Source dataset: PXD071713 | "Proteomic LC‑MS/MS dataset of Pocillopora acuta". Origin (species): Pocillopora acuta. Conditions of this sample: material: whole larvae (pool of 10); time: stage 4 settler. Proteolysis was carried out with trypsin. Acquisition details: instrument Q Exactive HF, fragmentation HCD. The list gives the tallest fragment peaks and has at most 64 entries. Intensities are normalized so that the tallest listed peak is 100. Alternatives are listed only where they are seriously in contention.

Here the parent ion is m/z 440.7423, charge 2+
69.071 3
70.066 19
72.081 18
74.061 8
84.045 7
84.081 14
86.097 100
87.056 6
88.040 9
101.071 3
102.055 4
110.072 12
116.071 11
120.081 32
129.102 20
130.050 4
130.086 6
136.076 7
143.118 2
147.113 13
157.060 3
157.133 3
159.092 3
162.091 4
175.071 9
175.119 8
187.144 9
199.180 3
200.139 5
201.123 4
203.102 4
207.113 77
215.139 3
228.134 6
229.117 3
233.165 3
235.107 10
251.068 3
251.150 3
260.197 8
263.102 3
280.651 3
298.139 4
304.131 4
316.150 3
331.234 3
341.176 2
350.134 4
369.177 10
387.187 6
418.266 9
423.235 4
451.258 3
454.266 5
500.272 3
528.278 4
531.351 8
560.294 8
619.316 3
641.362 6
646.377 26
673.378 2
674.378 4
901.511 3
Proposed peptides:
1. SFDLSALK	99%
PTMs: none
Chemical formula: C40H65N9O13
Calculated mass: 879.4702 Da
Error: -0.2 ppm
Intensity explained: 61%
Bonds covered: 6 of 7
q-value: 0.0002
Observed mass: 879.470 Da
Stretches of unproven order: S1-F2
What each peak is: 147.113 y1; 260.197 y2; 331.234 y3; 418.266 y4; 531.351 y5; 646.377 y6; 235.107 b2; 350.134 b3; 129.102 y1-H2O; 130.086 y1-NH3; 201.123 y4-NH3++; 207.113 a2; 229.117 internal DL; 263.102 internal FD; 298.139 internal DLS-H2O; 316.150 internal DLS; 387.187 internal DLSA; 84.081 immonium K-NH3; 86.097 immonium L/I; 88.040 immonium D; 120.081 immonium F